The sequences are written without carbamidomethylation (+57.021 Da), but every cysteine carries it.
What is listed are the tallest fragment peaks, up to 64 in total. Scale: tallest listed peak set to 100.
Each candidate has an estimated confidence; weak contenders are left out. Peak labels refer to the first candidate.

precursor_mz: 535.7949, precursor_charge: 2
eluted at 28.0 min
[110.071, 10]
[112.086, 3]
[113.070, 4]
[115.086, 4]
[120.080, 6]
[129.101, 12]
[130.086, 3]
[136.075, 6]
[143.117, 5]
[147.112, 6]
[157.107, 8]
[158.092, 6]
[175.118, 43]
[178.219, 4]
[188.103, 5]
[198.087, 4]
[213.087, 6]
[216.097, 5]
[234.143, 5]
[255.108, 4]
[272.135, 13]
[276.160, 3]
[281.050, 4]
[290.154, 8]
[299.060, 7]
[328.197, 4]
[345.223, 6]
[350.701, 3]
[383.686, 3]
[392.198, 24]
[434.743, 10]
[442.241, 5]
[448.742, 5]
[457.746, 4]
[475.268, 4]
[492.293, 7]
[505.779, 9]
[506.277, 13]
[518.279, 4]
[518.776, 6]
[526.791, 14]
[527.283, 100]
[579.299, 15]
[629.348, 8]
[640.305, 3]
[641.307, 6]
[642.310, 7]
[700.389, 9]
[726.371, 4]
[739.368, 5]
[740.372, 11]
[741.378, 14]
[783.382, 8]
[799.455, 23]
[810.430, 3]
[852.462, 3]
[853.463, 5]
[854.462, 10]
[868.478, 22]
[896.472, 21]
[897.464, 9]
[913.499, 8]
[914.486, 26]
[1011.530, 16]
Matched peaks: 110.07 [imm. H], 112.09 [imm. R-NH3], 120.08 [imm. F], 157.11 [y1-H2O], 158.09 [y1-NH3], 175.12 [y1], 255.11 [b2-NH3], 272.14 [b2], 290.15 [b5++], 328.20 [y3-NH3], 345.22 [y3], 350.70 [y6++], 383.69 [b7-NH3++], 392.20 [b7++], 442.24 [b4], 448.74 [b8++], 457.75 [y8++], 475.27 [y4-NH3], 492.29 [y4], 526.79 [prec-H2O++], 527.28 [prec-NH3++], 579.30 [b5], 629.35 [y5], 700.39 [y6], 726.37 [b6], 783.38 [b7], 799.46 [y7], 868.48 [a8], 896.47 [b8], 897.46 [y8-NH3], 914.49 [y8]
Match: RDVAHFGIR [99%]
Elemental formula: C47H75N17O12
Calculated mass: 1069.5781 Da
Error: -2.7 ppm
Intensity explained: 66%
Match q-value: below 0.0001
Source protein: Retinol dehydrogenase 5 (RDH5, Q92781)
Protein positions: 191-199
Order taken from the database: none

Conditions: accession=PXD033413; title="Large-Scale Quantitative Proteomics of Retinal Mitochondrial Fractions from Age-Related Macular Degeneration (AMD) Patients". The origin of the sample is Homo sapiens. The peptides come from proteins digested with trypsin. Spectrometer: Orbitrap Fusion Lumos.